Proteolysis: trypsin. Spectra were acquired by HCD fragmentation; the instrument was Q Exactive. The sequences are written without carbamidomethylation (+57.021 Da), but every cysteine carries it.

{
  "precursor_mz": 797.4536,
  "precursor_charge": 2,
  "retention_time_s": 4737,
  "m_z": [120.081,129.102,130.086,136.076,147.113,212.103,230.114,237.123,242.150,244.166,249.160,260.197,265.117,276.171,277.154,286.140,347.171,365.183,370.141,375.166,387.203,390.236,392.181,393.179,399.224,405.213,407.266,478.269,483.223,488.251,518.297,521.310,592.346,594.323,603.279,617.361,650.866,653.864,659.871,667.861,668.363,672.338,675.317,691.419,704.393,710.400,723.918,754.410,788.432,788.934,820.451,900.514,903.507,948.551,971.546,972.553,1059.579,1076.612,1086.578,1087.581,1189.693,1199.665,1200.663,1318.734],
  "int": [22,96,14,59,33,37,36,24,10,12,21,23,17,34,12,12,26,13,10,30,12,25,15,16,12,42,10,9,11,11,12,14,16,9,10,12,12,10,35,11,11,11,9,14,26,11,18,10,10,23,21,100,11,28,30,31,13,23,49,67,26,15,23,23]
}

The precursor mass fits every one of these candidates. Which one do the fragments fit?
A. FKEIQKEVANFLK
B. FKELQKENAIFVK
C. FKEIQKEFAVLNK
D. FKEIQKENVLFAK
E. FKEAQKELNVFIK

Option A, FKEIQKEVANFLK.

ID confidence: 99%
Fragment matches:
y1-H2O 129.102
b3 405.213
y11 2+ 659.871
b2 276.171
y1 147.113
y8 948.551
y10 1189.693
y3-NH3 390.236
prec-NH3 2+ 788.934
y11 1318.734
y2 260.197
y9 1076.612
imm(F) 120.081
y7 820.451
y12 2+ 723.918
y5 592.346
y1-NH3 130.086
y6 691.419
y4 521.310
y9-NH3 1059.579
y11-H2O 2+ 650.866
b3-H2O 387.203
b4 518.297
b11 2+ 13C 668.363
b11 2+ 667.861
y3 407.266
b10 2+ 594.323
Another precursor seems to contribute: GATYLDAPVSGGITAAK (2+, m/z 796.42): b3 230.114, b4 393.179, y7 617.361, y8 704.393, y10 900.514, y11 971.546, y12 1086.578, y13 1199.665